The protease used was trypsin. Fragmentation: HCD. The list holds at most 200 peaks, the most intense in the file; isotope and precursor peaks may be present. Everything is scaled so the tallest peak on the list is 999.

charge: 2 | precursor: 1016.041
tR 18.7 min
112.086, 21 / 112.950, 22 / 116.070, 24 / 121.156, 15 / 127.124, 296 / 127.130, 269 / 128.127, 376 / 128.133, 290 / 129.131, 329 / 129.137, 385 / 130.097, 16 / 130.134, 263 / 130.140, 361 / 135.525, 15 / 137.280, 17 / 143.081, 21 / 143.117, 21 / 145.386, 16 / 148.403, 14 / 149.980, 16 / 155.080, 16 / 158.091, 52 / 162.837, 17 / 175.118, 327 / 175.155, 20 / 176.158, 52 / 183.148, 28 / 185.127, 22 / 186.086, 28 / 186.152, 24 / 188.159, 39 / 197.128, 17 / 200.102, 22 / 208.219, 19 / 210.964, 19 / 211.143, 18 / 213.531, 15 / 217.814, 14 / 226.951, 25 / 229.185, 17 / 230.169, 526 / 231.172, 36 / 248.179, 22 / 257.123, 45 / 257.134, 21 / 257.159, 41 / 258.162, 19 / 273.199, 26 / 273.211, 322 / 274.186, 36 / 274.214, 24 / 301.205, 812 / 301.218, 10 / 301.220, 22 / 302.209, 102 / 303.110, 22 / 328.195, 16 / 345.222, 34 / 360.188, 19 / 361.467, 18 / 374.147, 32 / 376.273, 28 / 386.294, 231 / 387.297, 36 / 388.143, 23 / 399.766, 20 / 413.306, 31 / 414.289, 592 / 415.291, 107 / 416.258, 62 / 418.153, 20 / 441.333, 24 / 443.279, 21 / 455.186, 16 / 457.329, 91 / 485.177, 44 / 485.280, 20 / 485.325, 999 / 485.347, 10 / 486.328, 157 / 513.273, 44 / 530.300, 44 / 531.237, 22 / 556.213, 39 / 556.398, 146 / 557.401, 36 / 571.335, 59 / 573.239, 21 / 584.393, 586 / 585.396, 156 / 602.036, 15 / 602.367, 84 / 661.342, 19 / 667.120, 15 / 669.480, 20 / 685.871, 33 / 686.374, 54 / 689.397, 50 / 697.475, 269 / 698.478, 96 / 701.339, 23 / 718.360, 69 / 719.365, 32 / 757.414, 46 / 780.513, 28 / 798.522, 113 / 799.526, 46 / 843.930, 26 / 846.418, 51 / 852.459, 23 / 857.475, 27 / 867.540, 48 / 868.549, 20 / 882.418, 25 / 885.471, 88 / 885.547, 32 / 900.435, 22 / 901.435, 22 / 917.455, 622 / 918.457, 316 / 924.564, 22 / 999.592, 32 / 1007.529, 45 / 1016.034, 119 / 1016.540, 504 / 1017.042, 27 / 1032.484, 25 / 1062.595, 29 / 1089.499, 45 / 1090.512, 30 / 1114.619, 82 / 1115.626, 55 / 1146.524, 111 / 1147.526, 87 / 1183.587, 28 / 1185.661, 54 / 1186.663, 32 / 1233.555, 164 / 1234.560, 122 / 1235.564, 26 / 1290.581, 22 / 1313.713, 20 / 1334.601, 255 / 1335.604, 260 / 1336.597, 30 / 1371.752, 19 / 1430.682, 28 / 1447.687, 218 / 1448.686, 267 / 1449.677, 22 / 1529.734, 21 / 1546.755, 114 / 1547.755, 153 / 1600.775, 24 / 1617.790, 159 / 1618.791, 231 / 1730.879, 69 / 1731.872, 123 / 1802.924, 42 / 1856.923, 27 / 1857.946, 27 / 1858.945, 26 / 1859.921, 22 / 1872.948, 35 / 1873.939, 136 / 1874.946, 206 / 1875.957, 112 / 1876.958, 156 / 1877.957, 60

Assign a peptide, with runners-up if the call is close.
(+229.16)-AIAVLTSGGDAQGMNAAVR
Confidence: 99%

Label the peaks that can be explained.
m/z 112.086: R-17 immonium
m/z 127.124: reporter ion
m/z 127.130: reporter ion
m/z 128.127: reporter ion
m/z 128.133: reporter ion
m/z 129.131: reporter ion
m/z 129.137: reporter ion
m/z 130.134: reporter ion
m/z 130.140: reporter ion
m/z 143.081: AA internal
m/z 158.091: y1-17
m/z 175.118: y1
m/z 185.127: IA internal
m/z 186.086: QG internal
m/z 200.102: AQ internal
m/z 230.169: intact tag
m/z 231.172: intact tag M+1
m/z 257.123: AQG internal
m/z 257.159: y2-17
m/z 273.211: a1
m/z 274.186: y2
m/z 274.214: a1 M+1
m/z 301.205: b1
m/z 302.209: b1 M+1
m/z 303.110: GMN internal
m/z 328.195: y3-17
m/z 345.222: y3
m/z 374.147: GMNA internal
m/z 386.294: a2
m/z 387.297: a2 M+1
m/z 414.289: b2
m/z 415.291: b2 M+1
m/z 416.258: y4
m/z 457.329: a3
m/z 485.325: b3
m/z 486.328: b3 M+1
m/z 513.273: y5-17
m/z 530.300: y5
m/z 556.398: a4
m/z 557.401: a4 M+1
m/z 584.393: b4
m/z 585.396: b4 M+1
m/z 661.342: y6
m/z 669.480: a5
m/z 697.475: b5
m/z 698.478: b5 M+1
m/z 701.339: y7-17
m/z 718.360: y7
m/z 719.365: y7 M+1
m/z 780.513: b6-18
m/z 798.522: b6
m/z 799.526: b6 M+1
m/z 846.418: y8
m/z 867.540: b7-18
m/z 868.549: b7-18 M+1
m/z 885.547: b7
m/z 900.435: y9-17
m/z 901.435: y9-17 M+1
m/z 917.455: y9
m/z 918.457: y9 M+1
m/z 924.564: b8-18
m/z 999.592: b9
m/z 1007.529: precursor-17^2
m/z 1016.034: precursor^2
m/z 1032.484: y10
m/z 1089.499: y11
m/z 1114.619: b10
m/z 1115.626: b10 M+1
m/z 1146.524: y12
m/z 1147.526: y12 M+1
m/z 1185.661: b11
m/z 1186.663: b11 M+1
m/z 1233.555: y13
m/z 1234.560: y13 M+1
m/z 1235.564: y13 M+2
m/z 1313.713: b12
m/z 1334.601: y14
m/z 1335.604: y14 M+1
m/z 1336.597: y14 M+2
m/z 1447.687: y15
m/z 1448.686: y15 M+1
m/z 1529.734: y16-17
m/z 1546.755: y16
m/z 1547.755: y16 M+1
m/z 1600.775: y17-17
m/z 1617.790: y17
m/z 1618.791: y17 M+1
m/z 1730.879: y18
m/z 1731.872: y18 M+1

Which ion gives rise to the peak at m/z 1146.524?
For m/z 1146.524, the assignment is y12: the last 12 residues (GGDAQGMNAAVR), charge 1+.

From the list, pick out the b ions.
b1, b2, b3, b4, b5, b6, b7, b9, b10, b11 and b12.

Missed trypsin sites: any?
The peptide contains none.